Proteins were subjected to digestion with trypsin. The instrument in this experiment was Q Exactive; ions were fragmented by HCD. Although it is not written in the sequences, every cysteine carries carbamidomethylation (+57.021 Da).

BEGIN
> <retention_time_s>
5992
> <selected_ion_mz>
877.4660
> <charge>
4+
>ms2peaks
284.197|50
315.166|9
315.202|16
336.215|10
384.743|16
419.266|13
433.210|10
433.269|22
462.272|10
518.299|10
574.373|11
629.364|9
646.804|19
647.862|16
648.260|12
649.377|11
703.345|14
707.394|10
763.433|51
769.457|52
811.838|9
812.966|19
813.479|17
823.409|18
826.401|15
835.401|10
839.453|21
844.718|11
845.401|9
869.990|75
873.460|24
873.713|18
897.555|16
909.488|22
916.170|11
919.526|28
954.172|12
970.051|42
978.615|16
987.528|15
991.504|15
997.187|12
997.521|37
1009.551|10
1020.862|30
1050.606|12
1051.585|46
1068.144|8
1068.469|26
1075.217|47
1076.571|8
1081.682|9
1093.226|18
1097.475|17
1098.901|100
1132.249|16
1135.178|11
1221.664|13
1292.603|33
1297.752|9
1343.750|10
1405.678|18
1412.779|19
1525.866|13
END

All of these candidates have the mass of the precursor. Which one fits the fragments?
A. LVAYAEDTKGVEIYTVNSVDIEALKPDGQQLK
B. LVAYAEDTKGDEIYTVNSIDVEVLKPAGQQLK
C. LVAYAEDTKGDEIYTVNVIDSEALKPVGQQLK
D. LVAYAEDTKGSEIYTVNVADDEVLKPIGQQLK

Option C. Ion matches (b and y): 9 for A, 21 for B, 27 for C and 9 for D.

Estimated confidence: 0.99
Peak labels:
y30 3+ 1098.901
y16 2+ 869.990
y7 769.457
y14 2+ 763.433
b3 284.197
y29 3+ 1075.217
y19 2+ 1051.585
y18 2+ 970.051
y27 3+ isotope 997.521
b12 1292.603
y28 3+ 1020.862
y17 2+ 919.526
y23 3+ 839.453
y13 1412.779
b12 2+ 646.804
y15 2+ 812.966
b13 1405.678
y8 897.555
b9 991.504
b15-H2O 2+ 826.401
b13 2+ 703.345
y14 1525.866
y27 3+ 997.187
y26 3+ 954.172
y12 2+ 649.377
b5 518.299
b15 2+ 835.401
y10 1081.682
b8-H2O 845.401
int TVN 315.166
y12 1297.752